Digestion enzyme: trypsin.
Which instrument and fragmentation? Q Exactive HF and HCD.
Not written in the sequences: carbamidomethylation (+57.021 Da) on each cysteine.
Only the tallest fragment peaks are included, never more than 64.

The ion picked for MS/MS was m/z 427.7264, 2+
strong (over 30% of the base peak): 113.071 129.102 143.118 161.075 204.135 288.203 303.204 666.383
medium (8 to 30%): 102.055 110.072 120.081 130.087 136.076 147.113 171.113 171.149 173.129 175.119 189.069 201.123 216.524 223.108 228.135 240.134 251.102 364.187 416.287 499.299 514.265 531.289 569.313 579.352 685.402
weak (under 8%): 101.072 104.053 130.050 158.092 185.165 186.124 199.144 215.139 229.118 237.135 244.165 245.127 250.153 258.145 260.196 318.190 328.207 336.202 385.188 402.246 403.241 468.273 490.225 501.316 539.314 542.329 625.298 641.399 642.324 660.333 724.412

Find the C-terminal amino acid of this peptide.
K (lysine).

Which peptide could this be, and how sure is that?
- GMSYIVGK, 99%

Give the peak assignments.
104.053 M immonium
129.102 y1-H2O
130.087 y1-NH3
136.076 Y immonium
147.113 y1
161.075 a2
186.124 y2-H2O
189.069 b2
204.135 y2
303.204 y3
364.187 internal-SYI
416.287 y4
579.352 y5
666.383 y6

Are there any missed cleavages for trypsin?
No.

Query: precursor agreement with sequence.
Theoretical m/z = 427.7257, thus error = +1.7 ppm.

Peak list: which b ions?
b2.